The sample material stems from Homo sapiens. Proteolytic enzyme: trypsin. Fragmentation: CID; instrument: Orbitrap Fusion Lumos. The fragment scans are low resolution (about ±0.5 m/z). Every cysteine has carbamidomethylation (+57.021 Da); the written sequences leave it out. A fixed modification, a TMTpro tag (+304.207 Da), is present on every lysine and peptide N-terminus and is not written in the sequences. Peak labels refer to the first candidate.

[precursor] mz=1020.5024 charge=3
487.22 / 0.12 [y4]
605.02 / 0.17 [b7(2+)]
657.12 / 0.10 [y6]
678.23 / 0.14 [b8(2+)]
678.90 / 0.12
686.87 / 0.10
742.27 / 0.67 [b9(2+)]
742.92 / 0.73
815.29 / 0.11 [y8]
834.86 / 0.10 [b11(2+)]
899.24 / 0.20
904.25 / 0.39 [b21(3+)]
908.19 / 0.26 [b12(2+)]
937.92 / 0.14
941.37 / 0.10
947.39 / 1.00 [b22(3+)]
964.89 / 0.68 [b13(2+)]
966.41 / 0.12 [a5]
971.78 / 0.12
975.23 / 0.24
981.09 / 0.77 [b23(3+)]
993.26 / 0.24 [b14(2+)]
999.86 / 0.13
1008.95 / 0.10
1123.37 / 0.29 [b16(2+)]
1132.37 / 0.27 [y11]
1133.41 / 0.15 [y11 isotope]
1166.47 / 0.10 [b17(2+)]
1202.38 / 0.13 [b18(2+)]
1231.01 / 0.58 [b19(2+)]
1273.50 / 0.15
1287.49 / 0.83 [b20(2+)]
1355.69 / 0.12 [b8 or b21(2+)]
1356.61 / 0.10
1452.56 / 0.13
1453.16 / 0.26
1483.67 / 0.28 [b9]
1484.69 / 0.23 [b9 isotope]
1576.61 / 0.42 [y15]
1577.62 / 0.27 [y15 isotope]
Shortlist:
  FRCPETLFQPSFIGMESAGIHETT, 99%
Modified residues: only the fixed ones; Precursor error: +0.0 ppm; Intensity explained: 76%; Backbone bonds with an ion: 15 of 23; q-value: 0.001; Measured neutral mass: 3058.485 Da; Termini: one end was not made by the enzyme; Order not fixed by the main ion series: F1-L7, P10-S11, M15-E16